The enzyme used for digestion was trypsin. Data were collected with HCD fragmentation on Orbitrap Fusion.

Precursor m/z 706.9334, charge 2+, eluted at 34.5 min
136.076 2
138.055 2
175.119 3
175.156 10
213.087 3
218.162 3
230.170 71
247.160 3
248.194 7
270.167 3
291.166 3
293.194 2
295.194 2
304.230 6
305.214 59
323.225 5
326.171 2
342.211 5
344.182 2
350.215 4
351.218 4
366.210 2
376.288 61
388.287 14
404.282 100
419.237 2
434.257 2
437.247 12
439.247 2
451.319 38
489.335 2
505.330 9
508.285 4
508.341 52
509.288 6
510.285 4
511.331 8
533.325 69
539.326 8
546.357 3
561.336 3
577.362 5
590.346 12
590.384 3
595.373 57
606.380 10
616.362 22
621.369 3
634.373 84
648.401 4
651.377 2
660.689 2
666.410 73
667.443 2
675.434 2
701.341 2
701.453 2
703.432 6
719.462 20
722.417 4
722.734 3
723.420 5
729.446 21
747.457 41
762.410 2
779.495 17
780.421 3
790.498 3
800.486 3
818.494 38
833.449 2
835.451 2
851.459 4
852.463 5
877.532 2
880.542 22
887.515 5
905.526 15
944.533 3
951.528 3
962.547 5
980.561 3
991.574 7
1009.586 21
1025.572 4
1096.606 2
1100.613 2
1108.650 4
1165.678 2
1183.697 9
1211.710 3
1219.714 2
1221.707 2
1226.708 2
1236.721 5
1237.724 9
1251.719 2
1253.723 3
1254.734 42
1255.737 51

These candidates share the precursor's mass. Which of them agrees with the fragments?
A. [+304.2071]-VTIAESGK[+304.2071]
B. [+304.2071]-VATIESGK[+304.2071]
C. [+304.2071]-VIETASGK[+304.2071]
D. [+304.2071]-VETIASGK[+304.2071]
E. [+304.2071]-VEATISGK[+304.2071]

D. Looking at matched b and y ions, we get 9 for A, 8 for B, 10 for C, 14 for D and 10 for E.

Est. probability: 0.99
Assignments: 404.28 [b(1)] | 634.37 [b(3)] | 666.41 [y(4)] | 533.33 [b(2)] | 376.29 [a(1)] | 305.21 [cleaved tag] | 595.37 [y(3)] | 508.34 [y(2)] | 747.46 [b(4)] | 818.49 [b(5)] | 451.32 [y(1)] | 616.36 [b(3)-H2O] | 880.54 [y(6)] | 729.45 [b(4)-H2O] | 1009.59 [y(7)] | 719.46 [a(4)] | 779.50 [y(5)] | 905.53 [b(6)] | 606.38 [a(3)] | 505.33 [a(2)] | 991.57 [y(7)-H2O] | 962.55 [b(7)] | 887.52 [b(6)-H2O] | 577.36 [y(3)-H2O] | 648.40 [y(4)-H2O] | 790.50 [a(5)] | 800.49 [b(5)-H2O] | 944.53 [b(7)-H2O] | 344.18 [internal ETI] | 877.53 [a(6)] | 326.17 [internal ETI-H2O]